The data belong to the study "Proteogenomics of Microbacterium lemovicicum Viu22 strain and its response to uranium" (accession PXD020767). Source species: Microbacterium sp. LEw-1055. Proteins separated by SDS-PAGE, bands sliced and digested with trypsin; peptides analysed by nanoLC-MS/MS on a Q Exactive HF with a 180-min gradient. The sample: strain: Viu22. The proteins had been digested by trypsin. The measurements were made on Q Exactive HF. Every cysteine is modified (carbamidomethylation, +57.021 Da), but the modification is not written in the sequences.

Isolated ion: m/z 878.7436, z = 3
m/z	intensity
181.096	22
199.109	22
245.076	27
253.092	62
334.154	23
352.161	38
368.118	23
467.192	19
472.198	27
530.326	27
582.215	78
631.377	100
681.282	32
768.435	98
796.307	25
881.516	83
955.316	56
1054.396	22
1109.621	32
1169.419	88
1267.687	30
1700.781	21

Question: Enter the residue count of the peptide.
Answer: 23 residues.

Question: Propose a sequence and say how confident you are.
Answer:
1. DVHDDVDEEDPTSADILHTILER	very strong

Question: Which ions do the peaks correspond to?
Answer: 530.326 -> y(4), 631.377 -> y(5), 768.435 -> y(6), 881.516 -> y(7), 1109.621 -> y(9), 1267.687 -> y(11), 352.161 -> b(3), 467.192 -> b(4), 582.215 -> b(5), 681.282 -> b(6), 796.307 -> b(7), 1054.396 -> b(9), 1169.419 -> b(10), 334.154 -> b(3)-H2O, 181.096 -> internal-PT-H2O, 199.109 -> internal-PT, 245.076 -> internal-DE, 253.092 -> internal-HD, 368.118 -> internal-HDD

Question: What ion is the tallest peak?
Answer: That peak, m/z 631.377, is y(5): the last 5 residues (TILER), charge 1+.

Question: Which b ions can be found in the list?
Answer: b3, b4, b5, b6, b7, b9 and b10.